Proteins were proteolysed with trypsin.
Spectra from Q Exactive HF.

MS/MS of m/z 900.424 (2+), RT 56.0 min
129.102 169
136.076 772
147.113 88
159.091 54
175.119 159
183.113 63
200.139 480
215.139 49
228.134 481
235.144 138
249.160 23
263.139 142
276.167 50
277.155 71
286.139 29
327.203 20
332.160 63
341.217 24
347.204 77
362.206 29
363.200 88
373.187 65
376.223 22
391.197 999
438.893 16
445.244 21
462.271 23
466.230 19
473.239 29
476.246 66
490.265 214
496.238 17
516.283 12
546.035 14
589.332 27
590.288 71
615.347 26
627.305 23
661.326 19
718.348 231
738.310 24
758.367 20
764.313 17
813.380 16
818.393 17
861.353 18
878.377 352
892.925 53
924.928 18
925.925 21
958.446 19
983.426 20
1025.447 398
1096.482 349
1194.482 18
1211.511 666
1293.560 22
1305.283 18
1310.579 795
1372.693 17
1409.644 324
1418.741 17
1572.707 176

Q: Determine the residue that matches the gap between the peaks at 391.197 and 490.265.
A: A gap of 99.068 fits valine (V), residue mass 99.068.

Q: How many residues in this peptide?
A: Its length is 16 residues.

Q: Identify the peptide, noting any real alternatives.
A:
1. NLYVVDAFC(cam)GANEATR [secure]

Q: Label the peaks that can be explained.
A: 136.076 = imm Y | 175.119 = y1 | 200.139 = a2 | 228.134 = b2 | 235.144 = internal YV-CO | 249.160 = internal LY-CO | 263.139 = internal YV | 276.167 = y2 | 277.155 = internal LY | 286.139 = internal VDA | 347.204 = y3 | 362.206 = internal YVV | 363.200 = a3 | 373.187 = b3-H2O | 376.223 = internal LYV | 391.197 = b3 | 462.271 = a4 | 473.239 = b4-NH3 | 476.246 = y4 | 490.265 = b4 | 589.332 = b5 | 590.288 = y5 | 661.326 = y6 | 718.348 = y7 | 758.367 = b7-NH3 | 861.353 = y8-NH3 | 878.377 = y8 | 1025.447 = y9 | 1096.482 = y10 | 1194.482 = y11-NH3 | 1211.511 = y11 | 1293.560 = y12-NH3 | 1310.579 = y12 | 1409.644 = y13 | 1572.707 = y14

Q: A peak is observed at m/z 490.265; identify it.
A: The peak at m/z 490.265 is assigned to b4, which represents the first 4 residues (NLYV), charge 1+.

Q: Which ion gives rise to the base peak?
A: m/z 391.197 is assigned as b3, that is, the first 3 residues (NLY), charge 1+.